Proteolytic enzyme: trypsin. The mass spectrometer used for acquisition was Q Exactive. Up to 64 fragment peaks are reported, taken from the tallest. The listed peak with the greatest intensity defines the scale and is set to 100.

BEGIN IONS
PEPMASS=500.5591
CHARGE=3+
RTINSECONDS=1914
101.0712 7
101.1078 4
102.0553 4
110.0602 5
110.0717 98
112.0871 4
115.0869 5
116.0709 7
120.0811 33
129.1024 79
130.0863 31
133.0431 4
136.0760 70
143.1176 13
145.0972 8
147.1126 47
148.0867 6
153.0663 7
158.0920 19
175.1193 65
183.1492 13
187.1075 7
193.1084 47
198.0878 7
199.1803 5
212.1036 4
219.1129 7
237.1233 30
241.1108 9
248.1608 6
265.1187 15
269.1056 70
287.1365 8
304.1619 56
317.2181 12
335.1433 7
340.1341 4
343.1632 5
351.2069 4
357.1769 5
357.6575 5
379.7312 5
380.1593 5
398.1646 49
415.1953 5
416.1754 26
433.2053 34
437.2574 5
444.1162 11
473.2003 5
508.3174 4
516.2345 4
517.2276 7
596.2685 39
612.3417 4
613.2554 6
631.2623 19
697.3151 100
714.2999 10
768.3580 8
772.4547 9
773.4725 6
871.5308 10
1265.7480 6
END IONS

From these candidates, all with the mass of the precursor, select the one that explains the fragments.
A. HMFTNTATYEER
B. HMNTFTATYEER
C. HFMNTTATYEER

Answer: A

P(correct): 99%
Fragment ions: imm(E) (102.0553); imm(H) (110.0717); imm(R-NH3) (112.0871); imm(F) (120.0811); imm(Y) (136.0760); y1-NH3 (158.0920); y1 (175.1193); int TY-CO (237.1233); a2 (241.1108); int TY (265.1187); b2 (269.1056); y2-NH3 (287.1365); y2 (304.1619); b6-H2O(2+) (357.6575); b3-H2O (398.1646); y3-H2O (415.1953); b3 (416.1754); y3 (433.2053); b4 (517.2276); y4 (596.2685); b5-H2O (613.2554); b5 (631.2623); y5 (697.3151); b6-H2O (714.2999); y6 (768.3580)